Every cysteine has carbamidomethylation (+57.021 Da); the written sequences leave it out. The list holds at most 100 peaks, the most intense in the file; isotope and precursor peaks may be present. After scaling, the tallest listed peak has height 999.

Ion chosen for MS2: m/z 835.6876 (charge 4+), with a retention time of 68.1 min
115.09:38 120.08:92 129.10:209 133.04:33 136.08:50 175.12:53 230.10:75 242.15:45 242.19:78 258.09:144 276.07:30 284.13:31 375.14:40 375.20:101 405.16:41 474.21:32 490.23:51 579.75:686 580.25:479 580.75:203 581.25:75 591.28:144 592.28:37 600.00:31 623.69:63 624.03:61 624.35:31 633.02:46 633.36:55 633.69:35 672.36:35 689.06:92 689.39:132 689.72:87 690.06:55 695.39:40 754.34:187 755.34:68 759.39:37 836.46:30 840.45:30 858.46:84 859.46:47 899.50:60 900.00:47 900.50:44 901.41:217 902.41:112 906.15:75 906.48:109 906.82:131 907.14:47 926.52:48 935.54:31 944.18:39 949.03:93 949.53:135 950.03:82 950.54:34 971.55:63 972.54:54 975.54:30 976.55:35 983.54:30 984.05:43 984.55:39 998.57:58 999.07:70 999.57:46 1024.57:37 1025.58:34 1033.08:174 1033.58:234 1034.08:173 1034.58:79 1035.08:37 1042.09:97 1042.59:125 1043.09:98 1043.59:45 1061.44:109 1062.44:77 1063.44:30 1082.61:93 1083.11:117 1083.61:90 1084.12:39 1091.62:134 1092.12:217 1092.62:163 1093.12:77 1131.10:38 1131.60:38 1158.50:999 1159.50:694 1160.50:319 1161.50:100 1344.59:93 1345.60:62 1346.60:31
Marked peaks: 175.12 (y1) | 375.20 (y3) | 490.23 (y4) | 591.28 (y5) | 754.34 (y6) | 901.41 (y7) | 1061.44 (y8) | 1158.50 (y9) | 579.75 (y9^2+) | 1344.59 (y11) | 242.19 (b2) | 672.36 (b6) | 759.39 (b7) | 858.46 (b8) | 971.55 (b9) | 899.50 (b16^2+) | 600.00 (b16^3+) | 949.03 (b17^2+) | 633.02 (b17^3+) | 998.57 (b18^2+) | 1042.09 (b19^2+) | 1091.62 (b20^2+) | 840.45 (b8-18) | 1082.61 (b10-17) | 1033.08 (b19-18^2+) | 230.10 (int. PC-28) | 258.09 (int. PC) | 276.07 (int. DC) | 375.14 (int. VDC) | 405.16 (int. PCF) | 474.21 (int. VVDC) | 120.08 (F immonium) | 133.04 (C(cam) immonium) | 136.08 (Y immonium) | 580.25 (y9^2+ M+1) | 580.75 (y9^2+ M+2) | 581.25 (y9^2+ M+3) | 592.28 (y5 M+1) | 633.36 (b17^3+ M+1) | 633.69 (b17^3+ M+2) | 755.34 (y6 M+1) | 859.46 (b8 M+1) | 900.00 (b16^2+ M+1) | 900.50 (b16^2+ M+2) | 902.41 (y7 M+1) | 949.53 (b17^2+ M+1) | 950.03 (b17^2+ M+2) | 950.54 (b17^2+ M+3) | 999.07 (b18^2+ M+1) | 999.57 (b18^2+ M+2) | 1033.58 (b19-18^2+ M+1) | 1034.08 (b19-18^2+ M+2) | 1034.58 (b19-18^2+ M+3) | 1042.59 (b19^2+ M+1) | 1043.09 (b19^2+ M+2) | 1043.59 (b19^2+ M+3) | 1062.44 (y8 M+1) | 1063.44 (y8 M+2) | 1083.61 (b10-17 M+1) | 1092.12 (b20^2+ M+1) | 1092.62 (b20^2+ M+2) | 1093.12 (b20^2+ M+3) | 1159.50 (y9 M+1) | 1160.50 (y9 M+2) | 1161.50 (y9 M+3) | 1345.60 (y11 M+1) | 1346.60 (y11 M+2)
Top hit: LKETAESVLKKPVVDCVVSVPCFYTDAER (confidence 99%)
Modifications: only the fixed ones | Theoretical neutral mass: 3338.6891 Da | Mass error: +9.6 ppm | Intensity explained: 81% | Protein match: Heat shock 70 kDa protein 4 (HSPA4, P34932)

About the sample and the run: The sample material stems from Homo sapiens. Sample conditions: extract: whole proteome; method: triplex SILAC (light/medium/heavy), basic reversed-phase fractionation, Q Exactive; silac mix: light DMSO, medium lenalidomide 1 uM, heavy lenalidomide 10 uM; fraction: 19. Proteins were subjected to digestion with trypsin. Acquired with HCD fragmentation.